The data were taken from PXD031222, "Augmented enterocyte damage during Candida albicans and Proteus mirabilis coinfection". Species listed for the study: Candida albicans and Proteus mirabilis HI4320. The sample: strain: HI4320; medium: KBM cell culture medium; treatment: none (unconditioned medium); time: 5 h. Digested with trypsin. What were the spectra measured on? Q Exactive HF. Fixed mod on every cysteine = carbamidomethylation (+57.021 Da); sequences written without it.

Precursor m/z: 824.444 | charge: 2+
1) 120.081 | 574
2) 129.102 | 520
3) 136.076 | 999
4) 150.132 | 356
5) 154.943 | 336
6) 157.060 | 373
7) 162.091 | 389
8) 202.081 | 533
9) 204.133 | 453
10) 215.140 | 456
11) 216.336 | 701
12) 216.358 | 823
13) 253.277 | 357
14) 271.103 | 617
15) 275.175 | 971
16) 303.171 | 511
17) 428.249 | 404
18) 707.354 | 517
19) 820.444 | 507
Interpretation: NSSVDLVLLMMQLGK
Probability: 90%
Mods: none | Chemical formula: C71H126N18O22S2 | Explained intensity: 34% | Bond coverage: 4 of 14 | Protein match: Riboflavin biosynthesis protein RibD (ribD, B4EU18) | Residues: 293-307
Identified fragments: 271.103 = b3-H2O | 202.081 = b2 | 129.102 = y1-H2O | 707.354 = y6 | 820.444 = y7 | 204.133 = y2 | 428.249 = y4-NH3